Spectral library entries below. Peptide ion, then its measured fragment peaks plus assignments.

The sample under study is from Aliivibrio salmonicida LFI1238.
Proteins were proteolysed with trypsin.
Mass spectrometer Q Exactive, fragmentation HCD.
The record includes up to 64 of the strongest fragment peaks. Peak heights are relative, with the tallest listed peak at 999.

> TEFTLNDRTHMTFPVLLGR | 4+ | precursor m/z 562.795
158.09	94	y1-NH3
168.07	165	?
169.13	246	int. PV-CO
170.04	51	?
173.13	52	?
175.12	253	y1
176.11	149	?
185.09	148	?
185.16	55	int. VL-CO
187.14	82	?
197.13	199	int. PV
199.18	89	int. LL-CO
203.10	877	a2
213.09	53	b2-H2O
213.16	46	int. VL
215.11	127	y2-NH3
221.13	169	int. FT-CO
227.18	48	int. LL
228.13	85	int. LN
231.10	562	b2
231.11	87	int. FT-H2O
232.14	199	y2
249.12	170	int. FT
288.20	86	?
310.21	107	int. PVL
327.72	255	y6++
328.20	89	y3-NH3
345.22	458	y3
378.17	53	b3
405.71	51	?
441.28	45	y4-NH3
458.31	992	y4
479.25	162	?
485.23	46	?
493.25	148	?
520.77	64	?
526.75	78	?
535.76	53	?
557.38	343	y5
558.77	117	?
587.28	56	?
594.29	100	?
596.29	46	?
600.28	237	?
608.29	120	b10++
609.29	152	?
654.43	999	y6
659.82	70	?
664.80	49	b11-H2O++
673.81	113	b11++
715.33	222	b12-H2O++
724.33	125	b12++
788.86	99	b13-H2O++
797.87	49	b13++
798.37	59	b13++ 13C
801.50	161	y7
828.94	102	y14++
885.48	124	y15++
885.98	160	y15++ 13C
902.55	157	y8
925.45	58	?
936.00	100	y16++
985.49	87	?
1033.59	68	y9
Estimated probability: 99%

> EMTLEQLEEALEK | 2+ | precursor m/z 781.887
110.07	110	?
120.08	318	?
129.10	231	y1-H2O
130.09	115	y1-NH3
136.08	178	?
143.12	90	?
147.11	218	y1
159.11	64	?
167.08	217	?
169.13	100	?
173.13	61	?
175.12	88	?
181.10	67	?
183.15	77	?
185.09	367	?
187.14	999	?
197.13	91	?
201.12	71	?
212.10	73	?
215.08	87	?
215.14	557	?
233.10	449	a2
240.10	105	?
240.13	64	?
243.08	147	b2-H2O
243.13	241	?
245.10	139	?
258.11	107	?
258.14	166	y2-H2O
259.09	76	?
261.09	244	b2
276.16	153	y2
280.17	66	?
316.13	67	?
326.12	200	?
330.13	89	int. EEA
344.13	485	b3-H2O
344.16	95	?
344.18	73	int. TLE
353.18	69	int. LEQ-H2O
362.14	150	b3
371.19	91	int. LEQ
389.24	149	y3
411.21	169	?
429.22	100	?
439.20	61	?
443.21	79	int. LEEA
457.21	118	b4-H2O
460.28	214	y4
539.35	162	?
554.24	64	?
589.32	168	y5
603.35	210	?
709.46	115	?
718.36	247	y6
773.46	165	?
831.45	230	y7
941.49	78	y8-H2O
942.48	135	y8-NH3
959.50	179	y8
1070.54	79	y9-H2O
1088.55	319	y9
1201.63	90	y10
1302.68	86	y11
Estimated probability: 99%

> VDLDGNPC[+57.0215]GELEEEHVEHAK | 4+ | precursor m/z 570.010
169.10	266	?
175.12	166	?
183.11	140	?
187.07	175	int. GE
187.11	284	a2
197.13	94	?
200.14	92	y2-H2O
201.12	432	y2-NH3
209.10	135	int. HA
215.10	481	b2
215.14	152	int. EL-CO
218.15	330	y2
219.08	180	?
229.12	270	int. DL
230.10	361	int. PC[+57.0215]-CO
241.12	113	?
243.13	133	int. EL
249.10	108	int. EH-H2O
258.09	280	int. PC[+57.0215]
267.11	98	int. EH
284.12	123	?
287.10	198	int. DGN
300.16	90	int. GEL
344.15	99	int. DLD
347.10	251	int. C[+57.0215]GE
355.16	118	?
355.21	343	y3
356.17	197	?
360.69	144	y6++
386.17	92	?
400.18	126	int. LDGN
444.15	142	int. PC[+57.0215]GE
466.24	85	y4-H2O
470.19	89	?
484.25	292	y4
515.21	103	?
535.62	97	?
545.25	171	y9-H2O++
547.33	127	?
549.58	114	?
554.26	159	y9++
555.25	999	y14+++
583.32	260	y5
597.25	153	b6-NH3
610.80	300	y10++
614.28	335	b6
622.33	131	?
625.37	88	?
694.83	101	y12-H2O++
703.83	780	y12++
720.38	321	y6
723.80	94	?
775.34	145	y13-NH3++
783.85	460	y13++
821.41	256	?
824.34	85	?
832.37	408	y14++
837.42	257	?
849.42	170	y7
978.46	242	y8
1052.45	98	?
1107.51	170	y9
1220.59	138	y10
1406.65	85	y12
Estimated probability: 99%

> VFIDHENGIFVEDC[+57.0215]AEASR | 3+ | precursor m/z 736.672
158.09	56	y1-NH3
175.09	69	?
175.12	241	y1
180.10	68	?
183.11	48	?
201.12	136	int. ID-CO
219.15	605	a2
228.13	49	?
229.12	113	int. ID
244.09	44	int. EN
245.12	45	y2-NH3
247.14	279	b2
253.09	52	int. DH
262.15	188	y2
276.06	48	int. DC[+57.0215]
294.16	46	?
333.19	438	y3
344.14	46	int. VED
347.15	54	y6++
361.12	61	int. C[+57.0215]AE
367.12	45	?
376.19	45	int. FID
387.10	75	?
438.17	50	int. HENG
444.22	47	y4-H2O
462.23	330	y4
490.75	52	?
499.26	179	?
533.27	367	y5
553.20	53	?
584.32	61	a5
612.31	63	b5
666.28	111	?
693.30	620	y6
741.36	127	b6
751.37	43	?
779.37	48	?
808.32	807	y7
813.35	78	?
821.41	93	?
855.40	98	b7
884.42	48	a8
894.41	46	b8-H2O
895.40	48	b8-H2O 13C
912.42	663	b8
919.36	182	y8-H2O
920.49	76	?
926.44	103	?
937.37	999	y8
990.47	72	?
997.51	189	a9
1007.49	55	b9-H2O
1008.48	80	b9-NH3
1025.50	642	b9
1036.43	416	y9
1060.53	69	?
1061.52	70	?
1073.50	55	?
1103.56	47	?
1144.58	67	a10
1155.55	60	b10-NH3
1172.57	343	b10
1183.50	293	y10
1271.65	58	b11
Estimated probability: 99%